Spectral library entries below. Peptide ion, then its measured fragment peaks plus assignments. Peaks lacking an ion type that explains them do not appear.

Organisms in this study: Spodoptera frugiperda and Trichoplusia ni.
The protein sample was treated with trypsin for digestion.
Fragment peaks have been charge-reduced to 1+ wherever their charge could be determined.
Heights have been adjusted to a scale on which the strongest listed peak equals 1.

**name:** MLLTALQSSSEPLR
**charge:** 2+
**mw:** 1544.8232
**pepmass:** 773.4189
173.092 ... 0.07 int. TA; 175.119 ... 0.23 y1+; 187.144 ... 0.05 int. LT-CO
197.128 ... 0.11 int. LT-H2O; 199.180 ... 0.04 int. LL-CO; 215.139 ... 0.13 int. LT
217.137 ... 1.00 a2+; 227.175 ... 0.04 int. LL; 242.150 ... 0.07 int. LQ
245.132 ... 0.77 b2+; 268.165 ... 0.21 int. LTA-H2O; 286.175 ... 0.13 int. LTA
310.212 ... 0.09 int. LLT-H2O; 328.223 ... 0.05 int. LLT; 358.216 ... 0.14 b3+
368.229 ... 0.18 y3-NH3+; 385.256 ... 0.45 y3+; 399.260 ... 0.07 int. LLTA
441.254 ... 0.09 b4-H2O+; 459.264 ... 0.05 b4+; 512.288 ... 0.10 b5-H2O+
514.299 ... 0.06 y4+; 530.300 ... 0.08 b5+; 601.333 ... 0.10 y5+
688.362 ... 0.22 y6+; 775.393 ... 0.59 y7+; 885.441 ... 0.10 y8-H2O+
886.428 ... 0.14 y8-NH3+; 903.452 ... 0.61 y8+; 1016.536 ... 0.57 y9+
1087.574 ... 0.45 y10+; 1170.610 ... 0.05 y11-H2O+; 1188.621 ... 0.55 y11+
1283.693 ... 0.05 y12-H2O+; 1301.706 ... 0.23 y12+
//
Match confidence: 0.99

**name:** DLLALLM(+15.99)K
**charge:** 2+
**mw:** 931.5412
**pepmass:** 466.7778
129.102 ... 0.15 y1-H2O+; 130.086 ... 0.09 y1-NH3+; 147.113 ... 0.11 y1+
157.133 ... 0.04 int. LA-CO; 185.129 ... 0.10 int. LA; 201.123 ... 1.00 a2+
229.118 ... 0.31 b2+; 230.150 ... 0.12 y2-CH4SO+; 294.148 ... 0.20 y2+
298.211 ... 0.17 int. LLA; 342.202 ... 0.03 b3+; 343.234 ... 0.03 y3-CH4SO+
407.234 ... 0.03 y3+; 445.248 ... 0.02 int. ALLM(+15.99); 456.319 ... 0.04 y4-CH4SO+
520.315 ... 0.04 y4+; 527.356 ... 0.14 y5-CH4SO+; 591.356 ... 0.12 y5+
640.439 ... 0.14 y6-CH4SO+; 704.440 ... 0.11 y6+
//
Match confidence: 0.99

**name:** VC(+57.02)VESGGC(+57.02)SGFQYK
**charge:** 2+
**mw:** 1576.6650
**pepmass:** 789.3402
129.102 ... 0.23 y1-H2O+; 130.086 ... 0.10 y1-NH3+; 133.043 ... 0.09 imm(C(cam))
147.113 ... 0.35 y1+; 232.111 ... 0.46 a2+; 260.106 ... 1.00 b2+
310.176 ... 0.14 y2+; 359.175 ... 0.11 b3+; 421.207 ... 0.12 y3-NH3+
438.235 ... 0.10 y3+; 642.324 ... 0.29 y5+; 729.353 ... 0.11 y6+
946.411 ... 0.08 y8+; 1003.429 ... 0.18 y9+; 1090.461 ... 0.29 y10+
1219.503 ... 0.21 y11+; 1318.574 ... 0.15 y12+
//
Match confidence: 0.99

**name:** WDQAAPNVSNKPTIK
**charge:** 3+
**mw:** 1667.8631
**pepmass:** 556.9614
129.102 ... 0.45 y1-H2O+; 130.086 ... 0.27 y1-NH3+; 147.113 ... 0.38 y1+
159.092 ... 1.00 imm(W); 260.197 ... 0.17 y2+; 271.140 ... 0.09 int. QAA
302.114 ... 0.13 b2+; 311.171 ... 0.11 int. PNV; 315.130 ... 0.30 int. DQA
413.144 ... 0.10 b3-NH3+; 440.287 ... 0.09 y4-H2O+; 458.298 ... 0.39 y4+
484.182 ... 0.21 b4-NH3+; 555.219 ... 0.19 b5-NH3+; 640.342 ... 0.06 int. PNVSNK
700.437 ... 0.09 y6+; 787.467 ... 0.38 y7+; 886.537 ... 0.12 y8+
1000.580 ... 0.10 y9+; 1080.609 ... 0.09 y10-NH3+; 1097.631 ... 0.74 y10+
1168.669 ... 0.11 y11+
//
Match confidence: 0.99

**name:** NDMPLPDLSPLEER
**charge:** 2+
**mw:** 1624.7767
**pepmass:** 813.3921
158.092 ... 0.13 y1-NH3+; 175.119 ... 0.12 y1+; 183.149 ... 0.24 int. PL-CO
202.082 ... 0.11 a2+; 211.144 ... 0.10 int. PL; 212.066 ... 0.03 b2-H2O+
213.052 ... 0.03 b2-NH3+; 213.087 ... 0.08 int. PD; 230.077 ... 0.53 b2+
304.161 ... 0.11 y2+; 326.170 ... 0.05 int. LPD; 342.184 ... 0.06 int. MPL
343.107 ... 0.05 b3-H2O+; 344.089 ... 0.06 b3-NH3+; 361.117 ... 0.29 b3+
413.201 ... 0.04 int. PDLS; 458.170 ... 0.08 b4+; 626.314 ... 0.03 y5-NH3+
643.340 ... 0.16 y5+; 730.374 ... 0.12 y6+; 843.457 ... 0.38 y7+
958.483 ... 0.08 y8+; 1055.536 ... 1.00 y9+; 1168.621 ... 0.08 y10+
1265.673 ... 0.55 y11+
//
Match confidence: 0.99